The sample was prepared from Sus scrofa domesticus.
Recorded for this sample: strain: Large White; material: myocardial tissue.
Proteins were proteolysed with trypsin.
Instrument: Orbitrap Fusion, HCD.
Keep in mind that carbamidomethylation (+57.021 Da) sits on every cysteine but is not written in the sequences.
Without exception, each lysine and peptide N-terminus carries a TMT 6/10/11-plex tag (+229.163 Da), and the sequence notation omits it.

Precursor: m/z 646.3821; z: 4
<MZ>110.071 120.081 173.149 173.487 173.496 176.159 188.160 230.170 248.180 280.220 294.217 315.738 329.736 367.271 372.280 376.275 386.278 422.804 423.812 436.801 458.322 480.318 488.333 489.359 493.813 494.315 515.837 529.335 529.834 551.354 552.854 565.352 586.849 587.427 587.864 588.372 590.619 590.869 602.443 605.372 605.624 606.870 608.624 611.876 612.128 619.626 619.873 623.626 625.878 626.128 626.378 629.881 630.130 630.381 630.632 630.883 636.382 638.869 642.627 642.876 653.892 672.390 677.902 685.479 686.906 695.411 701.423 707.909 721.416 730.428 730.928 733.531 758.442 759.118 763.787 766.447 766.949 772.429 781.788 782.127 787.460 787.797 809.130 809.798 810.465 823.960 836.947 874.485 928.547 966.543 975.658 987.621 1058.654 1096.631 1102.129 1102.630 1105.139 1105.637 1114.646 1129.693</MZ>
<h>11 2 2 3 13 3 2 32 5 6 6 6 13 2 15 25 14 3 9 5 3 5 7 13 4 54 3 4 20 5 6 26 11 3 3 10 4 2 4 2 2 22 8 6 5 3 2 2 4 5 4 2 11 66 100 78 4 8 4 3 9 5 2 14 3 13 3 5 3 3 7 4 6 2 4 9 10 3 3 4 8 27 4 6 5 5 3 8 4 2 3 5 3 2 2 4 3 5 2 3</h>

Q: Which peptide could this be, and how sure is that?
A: KAITDAAM[+15.9949]MAEELKK (fairly high)

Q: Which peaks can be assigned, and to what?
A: 230.170 is cleaved tag | 294.217 is b1^2 | 329.736 is b2^2 | 367.271 is y2^2 | 376.275 is y1 | 386.278 is b3^2 | 423.812 is y3^2 | 436.801 is b4^2 | 488.333 is y4^2 | 494.315 is b5^2 | 529.834 is b6^2 | 552.854 is y5^2 | 565.352 is b7^2 | 587.427 is b1 | 588.372 is y6^2 | 630.381 is p-CH4SO^4 | 630.632 is p-CH4SO^4 M+1 | 630.883 is p-CH4SO^4 M+2 | 638.869 is b8^2 | 653.892 is y7^2 | 733.531 is y2 | 975.658 is y4 | 987.621 is b5 | 1058.654 is b6 | 1129.693 is b7

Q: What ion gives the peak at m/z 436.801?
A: Peak m/z 436.801 -> b4^2: the first 4 residues (KAIT), charge 2+.